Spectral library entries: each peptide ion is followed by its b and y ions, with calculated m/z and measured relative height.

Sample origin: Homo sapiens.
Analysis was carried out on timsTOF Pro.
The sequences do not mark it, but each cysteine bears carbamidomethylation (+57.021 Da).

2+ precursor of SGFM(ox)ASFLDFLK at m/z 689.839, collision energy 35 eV
```
	260.197 = 39 y2
	292.129 = 58 b3
	407.265 = 22 y3
	439.165 = 100 b4
	510.202 = 29 b5
	522.292 = 50 y4
	635.376 = 66 y5
	744.302 = 19 b7
	782.445 = 31 y6
	869.477 = 65 y7
	940.514 = 63 y8
	972.413 = 7 b9
	1087.549 = 31 y9
	1119.482 = 63 b10
```

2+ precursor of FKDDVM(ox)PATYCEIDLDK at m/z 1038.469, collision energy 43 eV
```
	375.224 = 94 y3
	490.251 = 26 y4
	506.225 = 100 b4
	603.335 = 38 y5
	605.293 = 36 b5
	752.328 = 57 b6
	892.408 = 70 y7
	1055.471 = 82 y8
	1324.609 = 32 y11
	1471.644 = 30 y12
```

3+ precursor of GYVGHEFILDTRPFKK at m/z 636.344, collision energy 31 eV
```
	221.092 = 40 b2
	320.160 = 100 b3
	388.742 = 58 y6^2
	422.276 = 34 y3
	502.798 = 42 y8^2
	514.241 = 48 b5
	519.329 = 59 y4
	632.874 = 66 y10^2
	643.283 = 39 b6
	697.396 = 88 y11^2
	765.925 = 9 y12^2
	776.478 = 24 y6
	790.352 = 10 b7
	794.436 = 72 y13^2
	816.912 = 51 b14^2
	843.970 = 75 y14^2
	880.960 = 62 b15^2
	891.505 = 19 y7
	903.436 = 63 b8
	925.502 = 24 y15^2
	1004.589 = 27 y8
	1016.520 = 51 b9
	1117.673 = 43 y9
	1131.547 = 50 b10
```

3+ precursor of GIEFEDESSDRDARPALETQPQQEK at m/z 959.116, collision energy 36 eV
```
	532.273 = 49 y4
	629.325 = 72 y5
	691.293 = 11 b6
	748.397 = 73 y13^2
	804.350 = 49 b14^2
	820.336 = 31 b7
	994.400 = 21 b9
	1028.506 = 49 y18^2
	1124.012 = 86 b20^2
	1380.555 = 100 b12
```

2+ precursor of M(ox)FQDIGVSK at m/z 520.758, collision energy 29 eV
```
	234.145 = 96 y2
	295.111 = 39 b2
	390.235 = 88 y4
	423.170 = 60 b3
	503.319 = 35 y5
	538.197 = 26 b4
	618.346 = 100 y6
	708.302 = 52 b6
	746.404 = 77 y7
	807.371 = 34 b7
	893.473 = 18 y8
```

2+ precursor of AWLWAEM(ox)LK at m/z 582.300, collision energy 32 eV
```
	258.124 = 78 b2
	260.197 = 38 y2
	371.208 = 37 b3
	407.232 = 39 y3
	536.275 = 52 y4
	557.287 = 19 b4
	607.312 = 65 y5
	793.391 = 100 y6
	906.475 = 60 y7
```

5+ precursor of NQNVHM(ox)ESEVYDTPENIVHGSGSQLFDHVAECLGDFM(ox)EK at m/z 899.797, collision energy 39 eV
```
	243.109 = 67 b2
	276.155 = 45 y2
	370.661 = 90 b6^2
	371.657 = 100 y6^2
	423.191 = 68 y3
	435.182 = 70 b7^2
	456.220 = 52 b4
	478.698 = 75 b8^2
	543.219 = 45 b9^2
	592.754 = 55 b10^2
	593.279 = 42 b5
	674.285 = 47 b11^2
	726.318 = 54 y12^2
	731.799 = 55 b12^2
	742.308 = 34 y6
	782.323 = 55 b13^2
	855.392 = 69 y7
	869.357 = 18 b7
	956.389 = 48 b8
	1015.422 = 10 y8
	1021.453 = 56 y17^2
	1049.964 = 44 y18^2
	1085.432 = 66 b9
	1121.991 = 55 y20^2
	1184.500 = 22 b10
	1190.520 = 87 y21^2
	1199.024 = 67 b21^2
	1215.502 = 9 y10
	1240.054 = 30 y22^2
	1296.597 = 50 y23^2
	1466.666 = 24 y26^2
```

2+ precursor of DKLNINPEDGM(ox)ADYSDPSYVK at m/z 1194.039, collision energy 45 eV
```
	246.181 = 74 y2
	584.340 = 61 b5
	593.329 = 55 y5
	698.383 = 25 b6
	708.356 = 100 y6
	958.452 = 55 y8
	1039.505 = 12 b9
	1243.562 = 39 b11
```

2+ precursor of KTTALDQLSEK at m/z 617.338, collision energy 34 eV
```
	276.155 = 100 y2
	331.198 = 76 b3
	363.187 = 73 y3
	402.235 = 56 b4
	476.271 = 98 y4
	604.330 = 79 y5
	719.357 = 97 y6
	832.441 = 35 y7
	903.478 = 97 y8
	958.520 = 36 b9
	1105.573 = 41 y10
```